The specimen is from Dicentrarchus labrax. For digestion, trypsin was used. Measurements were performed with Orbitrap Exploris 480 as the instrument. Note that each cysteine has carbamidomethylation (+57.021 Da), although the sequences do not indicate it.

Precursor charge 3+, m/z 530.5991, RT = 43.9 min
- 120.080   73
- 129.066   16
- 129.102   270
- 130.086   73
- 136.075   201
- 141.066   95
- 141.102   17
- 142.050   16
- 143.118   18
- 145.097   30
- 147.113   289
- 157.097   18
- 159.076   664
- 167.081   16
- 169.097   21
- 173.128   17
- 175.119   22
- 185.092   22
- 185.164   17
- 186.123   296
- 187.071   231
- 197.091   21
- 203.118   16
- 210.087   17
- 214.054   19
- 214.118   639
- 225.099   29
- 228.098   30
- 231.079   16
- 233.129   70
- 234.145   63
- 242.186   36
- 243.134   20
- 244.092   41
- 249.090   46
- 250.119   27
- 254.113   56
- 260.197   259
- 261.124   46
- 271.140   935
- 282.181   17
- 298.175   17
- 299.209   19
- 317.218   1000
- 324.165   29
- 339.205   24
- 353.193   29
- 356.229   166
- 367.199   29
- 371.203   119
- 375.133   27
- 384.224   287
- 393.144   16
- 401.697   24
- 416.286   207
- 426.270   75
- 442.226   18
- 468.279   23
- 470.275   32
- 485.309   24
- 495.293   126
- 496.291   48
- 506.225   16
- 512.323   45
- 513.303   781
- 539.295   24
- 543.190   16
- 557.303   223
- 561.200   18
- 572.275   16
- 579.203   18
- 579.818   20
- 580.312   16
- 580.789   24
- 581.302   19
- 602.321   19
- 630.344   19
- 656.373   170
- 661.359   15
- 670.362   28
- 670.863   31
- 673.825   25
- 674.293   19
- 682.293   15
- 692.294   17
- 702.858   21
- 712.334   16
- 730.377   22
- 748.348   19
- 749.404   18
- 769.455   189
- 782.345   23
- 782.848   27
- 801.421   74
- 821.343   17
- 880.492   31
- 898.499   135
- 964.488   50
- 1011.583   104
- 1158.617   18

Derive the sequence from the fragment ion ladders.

Precursor m/z = 530.5991, charge = 3+, neutral mass = 1588.775 Da.

In the y series, reading runs from the C-terminus and begins at water plus a proton (19.018):
y1 147.113: +128.095 = K
y2 234.145: +87.032 = S
y3 371.203: +137.058 = H
y4 470.275: +99.072 = V
y5 557.303: +87.028 = S
y6 656.373: +99.070 = V
y7 769.455: +113.082 = L/I
y8 898.499: +129.044 = E
y9 1011.583: +113.084 = L/I
y10 1158.617: +147.034 = M(+15.99)
From the end of the y ladder to the whole peptide (MH+): 431.17 = an unread stretch

b series (read from the N-terminus; start 1.007, a proton):
b? 187.071: +186.064 = tentatively W, or A + D, or E + G, order unknown
b? 244.092: +57.021 = G
b? 579.203: +335.111 = an unread stretch
b? 692.294: +113.091 = L/I

Between the cleavages of b 244.092 and y 1158.617, by the precursor mass: 188.08 = tentatively G + M, or S + T, order unknown

Together the steps give (186.064 Da)G(188.08 Da)M(ox)LELVSVHSK, with each open stretch written as its mass. L = Leu or Ile.

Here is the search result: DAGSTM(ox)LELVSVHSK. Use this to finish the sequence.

- DA: calculated 186.064, observed 186.064
- ST: calculated 188.080, observed 188.08
Total: 1588.777 Da calculated, 1588.775 Da from the precursor.

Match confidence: 0.99
Ion assignments:
y1-H2O: 129.102
y1-NH3: 130.086
y1: 147.113
a2: 159.076
b2: 187.071
y2: 234.145
b3: 244.092
int SVH: 324.165
y3-H2O: 353.193
y3: 371.203
int GSTM(ox): 393.144
y4: 470.275
y5-H2O: 539.295
y5: 557.303
b6-H2O: 561.200
b6: 579.203
y10 2+: 579.818
y6: 656.373
b7: 692.294
y7: 769.455
y8-H2O: 880.492
y8: 898.499
y9: 1011.583
y10: 1158.617